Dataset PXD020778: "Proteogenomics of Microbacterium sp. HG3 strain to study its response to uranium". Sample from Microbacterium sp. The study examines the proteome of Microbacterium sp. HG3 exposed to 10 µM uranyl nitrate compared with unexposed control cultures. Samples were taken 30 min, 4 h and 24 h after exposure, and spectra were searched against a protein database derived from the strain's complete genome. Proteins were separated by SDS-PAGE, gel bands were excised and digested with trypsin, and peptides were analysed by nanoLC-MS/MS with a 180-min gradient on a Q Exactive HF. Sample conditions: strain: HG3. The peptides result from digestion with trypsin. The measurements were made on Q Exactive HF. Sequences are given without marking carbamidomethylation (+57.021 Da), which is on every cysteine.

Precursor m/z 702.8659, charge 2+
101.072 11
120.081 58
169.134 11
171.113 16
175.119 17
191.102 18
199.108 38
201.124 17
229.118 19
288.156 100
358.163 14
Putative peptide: VEELIDFVTAPTA
Probability: 90%
Chemical formula: C64H101N13O22
Calculated mass: 1403.7184 Da
Mass error: -0.8 ppm
Explained intensity: 88%
Cleavages seen: 4 of 12
Matched peaks: 288.156 y3, 120.081 imm(F), 199.108 int(PT), 229.118 b2, 191.102 y2, 201.124 a2, 171.113 int(PT-CO), 358.163 b3